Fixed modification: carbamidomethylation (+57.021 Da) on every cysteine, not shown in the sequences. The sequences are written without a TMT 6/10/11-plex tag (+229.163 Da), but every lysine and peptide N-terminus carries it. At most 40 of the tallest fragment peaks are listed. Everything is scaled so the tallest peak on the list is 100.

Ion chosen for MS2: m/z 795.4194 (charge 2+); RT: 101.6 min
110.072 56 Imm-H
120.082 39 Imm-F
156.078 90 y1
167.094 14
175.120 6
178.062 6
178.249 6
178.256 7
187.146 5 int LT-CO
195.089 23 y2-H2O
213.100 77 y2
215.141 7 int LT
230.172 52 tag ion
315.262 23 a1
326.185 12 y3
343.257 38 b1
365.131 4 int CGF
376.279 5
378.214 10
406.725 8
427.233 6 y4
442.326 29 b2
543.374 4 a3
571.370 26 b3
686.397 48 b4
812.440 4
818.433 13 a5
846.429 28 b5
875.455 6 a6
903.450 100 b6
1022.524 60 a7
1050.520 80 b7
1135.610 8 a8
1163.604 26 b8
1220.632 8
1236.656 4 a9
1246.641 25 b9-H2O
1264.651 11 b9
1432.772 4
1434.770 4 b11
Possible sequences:
* IVEDCGFLTIGH, 0.99
Chemical formula: C68[13C]4H113N16[15N]O21S | Intensity explained: 92% | From protein: Extracellular solute-binding protein family 5 (Dhaf_0337, B8G0Y5) | Residues: 478-489 | Organism: Desulfitobacterium hafniense | Measured neutral mass: 1588.824 Da | Termini: one end was not made by the enzyme

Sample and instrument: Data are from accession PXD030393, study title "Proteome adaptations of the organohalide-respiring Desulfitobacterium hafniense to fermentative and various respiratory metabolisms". Source organism: Desulfitobacterium hafniense DCB-2. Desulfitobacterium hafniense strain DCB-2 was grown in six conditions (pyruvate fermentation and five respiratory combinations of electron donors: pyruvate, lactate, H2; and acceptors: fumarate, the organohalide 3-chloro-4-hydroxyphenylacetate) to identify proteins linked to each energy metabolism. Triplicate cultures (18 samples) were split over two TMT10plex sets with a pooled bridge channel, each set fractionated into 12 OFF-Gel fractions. Sample conditions: strain: DCB-2; material: cells; extract: OFF-Gel peptide fraction; fraction: 01. The protein sample was treated with trypsin for digestion. Measured on Orbitrap Fusion Lumos (HCD).